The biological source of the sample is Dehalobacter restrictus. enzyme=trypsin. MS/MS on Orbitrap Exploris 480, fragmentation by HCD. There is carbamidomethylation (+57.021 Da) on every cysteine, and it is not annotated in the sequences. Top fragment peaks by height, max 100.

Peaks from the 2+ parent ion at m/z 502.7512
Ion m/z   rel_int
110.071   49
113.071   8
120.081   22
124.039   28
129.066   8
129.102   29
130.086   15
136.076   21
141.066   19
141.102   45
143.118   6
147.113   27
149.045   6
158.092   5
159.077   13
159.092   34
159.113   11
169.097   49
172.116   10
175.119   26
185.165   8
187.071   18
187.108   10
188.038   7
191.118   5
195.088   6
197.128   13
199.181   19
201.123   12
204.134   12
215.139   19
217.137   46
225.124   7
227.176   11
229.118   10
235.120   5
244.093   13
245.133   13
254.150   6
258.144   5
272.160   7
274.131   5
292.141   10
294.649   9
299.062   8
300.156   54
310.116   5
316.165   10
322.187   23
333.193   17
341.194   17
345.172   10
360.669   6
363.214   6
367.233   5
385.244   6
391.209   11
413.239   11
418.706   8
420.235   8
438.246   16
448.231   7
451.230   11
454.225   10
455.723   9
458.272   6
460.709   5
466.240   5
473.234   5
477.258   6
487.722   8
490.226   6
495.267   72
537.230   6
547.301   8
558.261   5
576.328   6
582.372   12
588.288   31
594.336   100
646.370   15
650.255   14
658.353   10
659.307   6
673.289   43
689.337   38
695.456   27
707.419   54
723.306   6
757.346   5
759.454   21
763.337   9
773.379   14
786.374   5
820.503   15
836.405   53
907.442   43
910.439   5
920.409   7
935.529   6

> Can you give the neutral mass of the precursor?
1003.488 Da, which is the difference m/z − 1.00728 multiplied by 2.

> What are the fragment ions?
175.119 y1 | 322.187 y2 | 451.230 y3 | 588.288 y4 | 294.649 y4++ | 689.337 y5 | 345.172 y5++ | 836.405 y6 | 418.706 y6++ | 907.442 y7 | 454.225 y7++ | 169.097 b2 | 316.165 b3 | 158.092 y1-NH3 | 141.102 a2 | 110.071 imm. H | 120.081 imm. F

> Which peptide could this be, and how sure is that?
PAFTHEFR
Probability correct: 99%
Not ruled out: none close

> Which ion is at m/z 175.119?
Peak at m/z 175.119, assigned y1: the last residue (R), charge 1+.

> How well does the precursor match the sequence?
By calculation the m/z is 502.7511, which means an error of +0.3 ppm.

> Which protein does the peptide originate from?
Precorrin-4 C(11)-methyltransferase (cobM, A0A857DLV1), residues 240 to 247.

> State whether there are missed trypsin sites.
No site was missed.